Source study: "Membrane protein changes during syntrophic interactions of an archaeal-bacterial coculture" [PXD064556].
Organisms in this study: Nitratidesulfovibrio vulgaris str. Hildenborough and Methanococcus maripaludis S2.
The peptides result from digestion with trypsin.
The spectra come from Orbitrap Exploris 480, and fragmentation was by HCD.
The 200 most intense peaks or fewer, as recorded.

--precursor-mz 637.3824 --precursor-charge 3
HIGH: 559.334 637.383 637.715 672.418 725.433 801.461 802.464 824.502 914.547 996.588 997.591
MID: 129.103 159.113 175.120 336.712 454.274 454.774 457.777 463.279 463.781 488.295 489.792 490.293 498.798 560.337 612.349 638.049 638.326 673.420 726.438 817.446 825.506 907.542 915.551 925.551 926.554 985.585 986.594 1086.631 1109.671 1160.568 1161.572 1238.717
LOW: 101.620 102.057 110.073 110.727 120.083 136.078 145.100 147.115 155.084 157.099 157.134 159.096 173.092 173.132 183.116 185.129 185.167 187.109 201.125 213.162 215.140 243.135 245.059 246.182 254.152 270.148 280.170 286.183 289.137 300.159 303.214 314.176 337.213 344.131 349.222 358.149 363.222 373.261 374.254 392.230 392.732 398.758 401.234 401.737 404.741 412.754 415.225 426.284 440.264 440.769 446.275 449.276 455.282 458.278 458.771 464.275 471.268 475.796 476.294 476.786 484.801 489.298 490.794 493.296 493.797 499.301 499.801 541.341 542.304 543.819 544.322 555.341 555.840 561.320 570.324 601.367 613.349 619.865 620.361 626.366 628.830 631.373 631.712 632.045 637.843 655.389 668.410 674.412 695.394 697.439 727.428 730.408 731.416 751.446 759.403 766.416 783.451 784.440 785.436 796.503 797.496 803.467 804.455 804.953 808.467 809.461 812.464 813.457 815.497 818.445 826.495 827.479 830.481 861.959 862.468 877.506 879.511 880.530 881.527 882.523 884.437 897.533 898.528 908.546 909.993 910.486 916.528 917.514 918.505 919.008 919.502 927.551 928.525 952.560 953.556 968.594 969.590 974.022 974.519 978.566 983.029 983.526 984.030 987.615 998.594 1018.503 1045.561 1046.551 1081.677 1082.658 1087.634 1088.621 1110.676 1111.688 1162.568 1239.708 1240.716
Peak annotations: 102.057 -> imm E, 129.103 -> a(2), 145.100 -> int. TA-CO, 155.084 -> int. TA-H2O, 157.099 -> b(2), 157.134 -> int. AI-CO, 173.092 -> int. TA, 175.120 -> y(1), 185.129 -> int. AI, 185.167 -> int. VI-CO, 201.125 -> int. VT, 213.162 -> int. VI, 215.140 -> int. EL-CO, 243.135 -> int. EL, 280.170 -> y(5)++, 300.159 -> int. GEL, 303.214 -> y(2), 336.712 -> y(6)++, 337.213 -> y(6)++ M+1, 363.222 -> b(7)++, 374.254 -> y(3), 392.230 -> y(7)-H2O++, 392.732 -> y(7)-H2O++ M+1, 401.234 -> y(7)++, 401.737 -> y(7)++ M+1, 412.754 -> b(8)++, 426.284 -> b(4), 454.274 -> b(9)-H2O++, 454.774 -> b(9)-H2O++ M+1, 457.777 -> y(8)++, 458.278 -> y(8)++ M+1, 463.279 -> b(9)++, 463.781 -> b(9)++ M+1, 471.268 -> y(4)-NH3, 488.295 -> y(4), 489.298 -> y(4) M+1, 489.792 -> b(10)-H2O++, 490.293 -> b(10)-H2O++ M+1, 490.794 -> b(10)-H2O++ M+2, 493.296 -> y(9)++, 493.797 -> y(9)++ M+1, 498.798 -> b(10)++, 499.301 -> b(10)++ M+1, 499.801 -> b(10)++ M+2, 542.304 -> y(5)-NH3, 543.819 -> y(10)++, 544.322 -> y(10)++ M+1, 555.341 -> b(11)++, 555.840 -> b(11)++ M+1, 559.334 -> y(5), 560.337 -> y(5) M+1, 612.349 -> b(6), 613.349 -> b(6) M+1, 619.865 -> b(12)++, 620.361 -> b(12)++ M+1, 631.373 -> p-H2O+++, 631.712 -> p-H2O+++ M+1, 632.045 -> p-H2O+++ M+2, 637.383 -> p+++, 637.715 -> p+++ M+1, 638.049 -> p+++ M+2, 655.389 -> y(6)-NH3, 672.418 -> y(6), 673.420 -> y(6) M+1, 697.439 -> a(7), 725.433 -> b(7), 726.438 -> b(7) M+1, 783.451 -> y(7)-H2O, 784.440 -> y(7)-NH3, 785.436 -> y(7)-NH3 M+1, 796.503 -> a(8), 801.461 -> y(7), 802.464 -> y(7) M+1, 803.467 -> y(7) M+2, 812.464 -> y(15)-NH3++, 824.502 -> b(8), 825.506 -> b(8) M+1, 907.542 -> b(9)-H2O, 908.546 -> b(9)-H2O M+1, 914.547 -> y(8), 915.551 -> y(8) M+1, 925.551 -> b(9), 926.554 -> b(9) M+1, 927.551 -> b(9) M+2, 968.594 -> a(10), 969.590 -> a(10) M+1, 985.585 -> y(9), 986.594 -> y(9) M+1, 996.588 -> b(10), 997.591 -> b(10) M+1, 998.594 -> b(10) M+2, 1081.677 -> a(11), 1086.631 -> y(10), 1087.634 -> y(10) M+1, 1109.671 -> b(11), 1110.676 -> b(11) M+1, 1111.688 -> b(11) M+2, 1238.717 -> b(12)
What it could be: {"GVIRGELVTAIELANAKR": "99%"}
Chemical formula: C83H148N26O25; Explained intensity: 76%; Bond coverage: 14 of 17; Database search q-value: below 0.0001; Protein: ATP synthase subunit delta (atpH, Q72E01); Position in protein: 109-126; Observed mass: 1909.125 Da; Order not fixed by the main ion series: G1-V2, I3-R4, G5-E6